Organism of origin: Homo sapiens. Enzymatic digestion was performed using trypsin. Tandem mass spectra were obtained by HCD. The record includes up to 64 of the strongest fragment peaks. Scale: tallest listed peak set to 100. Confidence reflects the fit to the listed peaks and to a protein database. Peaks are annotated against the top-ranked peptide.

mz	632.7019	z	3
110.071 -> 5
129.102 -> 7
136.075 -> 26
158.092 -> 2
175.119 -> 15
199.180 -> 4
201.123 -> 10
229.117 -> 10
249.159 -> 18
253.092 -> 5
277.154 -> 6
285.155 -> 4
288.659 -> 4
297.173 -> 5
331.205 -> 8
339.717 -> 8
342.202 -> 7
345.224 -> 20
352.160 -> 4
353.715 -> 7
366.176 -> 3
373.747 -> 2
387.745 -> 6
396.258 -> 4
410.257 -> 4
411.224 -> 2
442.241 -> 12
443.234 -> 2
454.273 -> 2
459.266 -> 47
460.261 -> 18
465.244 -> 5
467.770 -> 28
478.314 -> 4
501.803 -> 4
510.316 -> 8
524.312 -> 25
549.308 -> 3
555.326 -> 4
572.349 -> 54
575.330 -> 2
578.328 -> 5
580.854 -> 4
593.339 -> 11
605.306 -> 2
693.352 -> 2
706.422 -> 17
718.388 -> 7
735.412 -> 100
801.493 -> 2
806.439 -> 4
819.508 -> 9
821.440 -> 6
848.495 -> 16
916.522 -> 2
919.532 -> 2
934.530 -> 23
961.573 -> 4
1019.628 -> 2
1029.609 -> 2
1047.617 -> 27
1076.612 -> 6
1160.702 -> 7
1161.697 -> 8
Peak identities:
m/z 110.07: H immonium
m/z 136.08: Y immonium
m/z 158.09: y1-NH3
m/z 175.12: y1
m/z 201.12: int(DI-CO)
m/z 229.12: int(DI)
m/z 249.16: int(IY-CO)
m/z 253.09: int(HD)
m/z 277.15: int(IY)
m/z 285.16: int(LNG)
m/z 288.66: b5-NH3++
m/z 297.17: b5++
m/z 342.20: int(DII)
m/z 345.22: y3
m/z 352.16: int(VHD)
m/z 353.72: b6++
m/z 366.18: int(HDI)
m/z 410.26: b7++
m/z 442.24: y4-NH3
m/z 459.27: y4
m/z 465.24: int(LVHD)
m/z 467.77: b8++
m/z 478.31: b4
m/z 524.31: b9++
m/z 555.33: y5-NH3
m/z 572.35: y5
m/z 575.33: b5-H2O
m/z 580.85: b10++
m/z 593.34: b5
m/z 706.42: b6
m/z 718.39: y6-NH3
m/z 735.41: y6
m/z 801.49: b7-H2O
m/z 819.51: b7
m/z 848.50: y7
m/z 916.52: b8-H2O
m/z 934.53: b8
m/z 961.57: y8
m/z 1019.63: a9
m/z 1029.61: b9-H2O
m/z 1047.62: b9
m/z 1076.61: y9
m/z 1160.70: b10
m/z 1161.70: b10 iso1
Proposed peptide: KLVHDIIDLIYLNGLR selected as M+1
Confidence: 0.90
Chemical formula: C88H147N23O23
Bonds covered: 11 of 15
From protein: Probable tubulin polyglutamylase TTLL2 (TTLL2, Q9BWV7)
Location: 406-421
Organism: Homo sapiens
Measured neutral mass: 1895.084 Da (M+1 peak)
Residues the ladder does not order: K1-H4, G14-L15